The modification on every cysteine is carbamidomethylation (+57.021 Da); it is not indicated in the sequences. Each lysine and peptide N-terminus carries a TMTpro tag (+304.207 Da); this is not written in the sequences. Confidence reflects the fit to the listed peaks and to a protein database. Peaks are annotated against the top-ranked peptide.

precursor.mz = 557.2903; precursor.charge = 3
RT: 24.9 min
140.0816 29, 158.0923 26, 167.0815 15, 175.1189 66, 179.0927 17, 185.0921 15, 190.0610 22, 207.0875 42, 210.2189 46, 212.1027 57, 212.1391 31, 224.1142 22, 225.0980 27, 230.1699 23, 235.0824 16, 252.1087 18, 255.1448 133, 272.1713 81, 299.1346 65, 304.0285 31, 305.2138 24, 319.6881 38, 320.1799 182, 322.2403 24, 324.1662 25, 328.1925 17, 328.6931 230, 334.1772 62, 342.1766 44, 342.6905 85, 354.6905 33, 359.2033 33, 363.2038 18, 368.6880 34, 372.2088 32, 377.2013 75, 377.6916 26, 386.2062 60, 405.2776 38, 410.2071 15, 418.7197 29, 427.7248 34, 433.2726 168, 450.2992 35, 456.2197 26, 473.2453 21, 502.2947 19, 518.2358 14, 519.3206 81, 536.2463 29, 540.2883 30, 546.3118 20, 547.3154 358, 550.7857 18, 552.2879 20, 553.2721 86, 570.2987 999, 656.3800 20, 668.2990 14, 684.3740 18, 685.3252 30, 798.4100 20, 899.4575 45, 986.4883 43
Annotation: 175.1189 [y1] | 272.1713 [y2] | 359.2033 [y3] | 473.2453 [y4] | 570.2987 [y5] | 685.3252 [y6] | 798.4100 [y7] | 899.4575 [y8] | 986.4883 [y9] | 433.2726 [b1] | 547.3154 [b2] | 684.3740 [b3] | 342.6905 [b3++] | 386.2062 [b4++] | 550.7857 [b7++] | 158.0923 [y1-NH3] | 255.1448 [y2-NH3] | 342.1766 [y3-NH3] | 456.2197 [y4-NH3] | 552.2879 [y5-H2O] | 553.2721 [y5-NH3] | 668.2990 [y6-NH3] | 334.1772 [b3-NH3++] | 377.2013 [b4-H2O++] | 377.6916 [b4-NH3++] | 427.7248 [b5-H2O++] | 405.2776 [a1] | 519.3206 [a2] | 656.3800 [a3] | 167.0815 [int SP-H2O] | 185.0921 [int SP] | 207.0875 [int HS-H2O] | 212.1027 [int PN] | 224.1142 [int NH-CO] | 225.0980 [int HS] | 252.1087 [int NH] | 299.1346 [int PNS] | 305.2138 [cleaved tag]
Sequence: QNHSTLDPNSPR
Assignment confidence: firm, 99%
Other contenders: nothing close
Mods: only the fixed ones
Precursor error: -0.8 ppm
Matched intensity: 74%
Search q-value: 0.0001
Precursor neutral mass: 1668.849 Da
Stretches of unproven order: none

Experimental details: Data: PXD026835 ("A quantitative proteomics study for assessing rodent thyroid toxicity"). The sample under study is from Rattus norvegicus. Conditions of this sample: strain: Wistar (RjHan:WI), male; material: liver; fraction: 2. Cleavage enzyme: trypsin. Mass spectrometer: Q Exactive HF. Fragmentation method: HCD.